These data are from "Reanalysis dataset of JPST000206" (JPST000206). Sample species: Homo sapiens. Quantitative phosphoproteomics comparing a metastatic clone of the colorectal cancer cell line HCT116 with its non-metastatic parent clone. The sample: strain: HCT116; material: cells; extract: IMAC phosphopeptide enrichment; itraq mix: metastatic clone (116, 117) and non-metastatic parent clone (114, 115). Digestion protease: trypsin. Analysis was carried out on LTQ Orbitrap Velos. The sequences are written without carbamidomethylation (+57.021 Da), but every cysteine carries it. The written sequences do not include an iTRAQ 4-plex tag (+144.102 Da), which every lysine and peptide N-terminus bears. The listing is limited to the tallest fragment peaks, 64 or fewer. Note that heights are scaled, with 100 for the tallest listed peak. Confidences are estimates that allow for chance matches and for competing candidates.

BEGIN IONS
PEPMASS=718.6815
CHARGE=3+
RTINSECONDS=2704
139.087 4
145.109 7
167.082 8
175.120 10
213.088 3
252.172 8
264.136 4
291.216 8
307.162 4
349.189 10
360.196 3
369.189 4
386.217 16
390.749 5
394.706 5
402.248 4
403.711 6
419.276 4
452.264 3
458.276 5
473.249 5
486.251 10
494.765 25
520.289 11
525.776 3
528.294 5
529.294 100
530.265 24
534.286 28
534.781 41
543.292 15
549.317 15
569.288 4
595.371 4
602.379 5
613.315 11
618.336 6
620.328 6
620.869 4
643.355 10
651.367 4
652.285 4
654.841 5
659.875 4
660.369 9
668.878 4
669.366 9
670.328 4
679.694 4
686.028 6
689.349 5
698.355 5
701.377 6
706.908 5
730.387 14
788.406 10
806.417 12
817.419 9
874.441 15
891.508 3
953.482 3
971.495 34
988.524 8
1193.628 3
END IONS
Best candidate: RTSETSIS(ph)PPGSSIGSPNR (prob. 98%)
Mods: phosphorylation on S8; Elemental formula: C82[13C]3H145N27[15N]O35P; Theoretical neutral mass: 2153.0236 Da; Explained intensity: 46%; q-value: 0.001; Source protein: Actin-binding LIM protein 3 (ABLIM3, O94929); Residues: 275-293; Precursor neutral mass: 2153.023 Da; Order not fixed by the main ion series: R1-E4, I7-S8, I14-G15, P17-N18
Ion assignments:
175.120	y1
386.217	y3
473.249	y4
643.355	y6
730.387	y7
817.419	y8
874.441	y9
971.495	y10
486.251	y10++
534.781	y11++
618.336	b4
360.196	b5++
806.417	b6
403.711	b6++
369.189	y3-NH3
953.482	y10-H2O
525.776	y11-H2O++
569.288	y12-H3PO4++
701.377	b5-H2O
788.406	b6-H2O
394.706	b6-H2O++
988.524	b8-H3PO4
494.765	b8-H3PO4++
543.292	b9-H3PO4++
620.328	b11-H3PO4++
686.028	prec-H3PO4+++
145.109	whole tag